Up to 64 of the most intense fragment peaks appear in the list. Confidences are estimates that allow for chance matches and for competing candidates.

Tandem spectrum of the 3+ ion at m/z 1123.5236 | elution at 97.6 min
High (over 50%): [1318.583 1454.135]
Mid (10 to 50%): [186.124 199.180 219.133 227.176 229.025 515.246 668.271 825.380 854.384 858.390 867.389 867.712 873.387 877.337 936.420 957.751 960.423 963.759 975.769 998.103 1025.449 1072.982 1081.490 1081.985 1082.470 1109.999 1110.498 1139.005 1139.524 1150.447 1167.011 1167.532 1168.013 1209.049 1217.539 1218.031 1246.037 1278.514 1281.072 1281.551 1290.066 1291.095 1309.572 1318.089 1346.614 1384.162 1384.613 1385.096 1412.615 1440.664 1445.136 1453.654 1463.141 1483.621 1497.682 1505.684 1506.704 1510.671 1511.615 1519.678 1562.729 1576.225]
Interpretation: [Carbamidomethyl]-KEAESC[Carbamidomethyl]DC[Carbamidomethyl]LQGFQLTHSLGGGTGSGMGTLLIS
P(correct): 0.25
Other possibilities: [Carbamidomethyl]-KEAESC[Carbamidomethyl]DC[Carbamidomethyl]LQGFQLTHSLGGGTGSGMGTLLLS (prob. 0.10)
Observed mass: 3367.549 Da
Marked peaks, taking the likeliest candidate: b1 = 186.124, y2 = 219.133, b4 = 515.246, b11^2+ = 668.271, b7 = 877.337, b18-NH3^2+ = 1072.982, b18^2+ = 1081.490, b18^2+ 13C = 1081.985, b19^2+ = 1109.999, b9 = 1150.447, b21^2+ = 1167.011, b22-NH3^2+ = 1209.049, b22^2+ = 1217.539, b22^2+ 13C = 1218.031, b23^2+ = 1246.037, b10 = 1278.514, b24-NH3^2+ = 1281.072, b25-NH3^2+ = 1309.572, b25^2+ = 1318.089, y27^2+ = 1384.162, b28-H2O^2+ = 1453.654, b28-NH3^2+ = 1454.135, b29-NH3^2+ = 1510.671

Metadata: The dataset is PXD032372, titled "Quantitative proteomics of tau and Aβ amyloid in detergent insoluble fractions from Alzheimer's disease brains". Organism of origin: Homo sapiens. 1% sarkosyl extraction of frontal cortex, 100,000g pellet, trypsin or Lys-N digestion, stable isotope labelled standards, label-free LC-MS/MS on Orbitrap. The proteins were cleaved with Lys-N. Fragmentation by HCD; spectra measured on Orbitrap Eclipse.